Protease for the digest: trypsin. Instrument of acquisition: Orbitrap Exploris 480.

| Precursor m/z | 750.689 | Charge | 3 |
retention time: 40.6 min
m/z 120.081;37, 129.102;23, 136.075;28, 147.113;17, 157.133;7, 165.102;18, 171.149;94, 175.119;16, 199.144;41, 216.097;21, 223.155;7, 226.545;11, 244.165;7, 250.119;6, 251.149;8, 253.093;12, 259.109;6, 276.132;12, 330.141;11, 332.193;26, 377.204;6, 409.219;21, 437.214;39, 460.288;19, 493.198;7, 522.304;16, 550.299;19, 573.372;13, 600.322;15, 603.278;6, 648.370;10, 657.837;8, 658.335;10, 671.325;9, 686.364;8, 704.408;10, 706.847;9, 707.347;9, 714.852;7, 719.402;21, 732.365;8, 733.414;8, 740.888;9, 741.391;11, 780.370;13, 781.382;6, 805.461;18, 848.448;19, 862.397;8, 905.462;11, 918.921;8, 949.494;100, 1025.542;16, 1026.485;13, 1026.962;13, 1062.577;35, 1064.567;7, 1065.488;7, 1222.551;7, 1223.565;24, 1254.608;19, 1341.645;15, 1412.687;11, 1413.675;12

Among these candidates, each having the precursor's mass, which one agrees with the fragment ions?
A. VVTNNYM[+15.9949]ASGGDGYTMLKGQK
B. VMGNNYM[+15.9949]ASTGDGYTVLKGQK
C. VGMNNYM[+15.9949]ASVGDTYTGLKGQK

A - VVTNNYM[+15.9949]ASGGDGYTMLKGQK.

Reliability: firm, 99%
Peak annotations: {"147.11": "y1", "332.19": "y3", "460.29": "y4", "573.37": "y5", "704.41": "y6", "805.46": "y7", "1025.54": "y9", "1254.61": "y12", "1341.65": "y13", "671.33": "y13²⁺", "1412.69": "y14", "706.85": "y14²⁺", "780.37": "y15²⁺", "918.92": "y17²⁺", "199.14": "b2", "129.10": "y1-H2O", "171.15": "a2", "216.10": "ASG internal", "330.14": "TNN internal", "136.08": "Y immonium", "707.35": "y14²⁺ isotope"}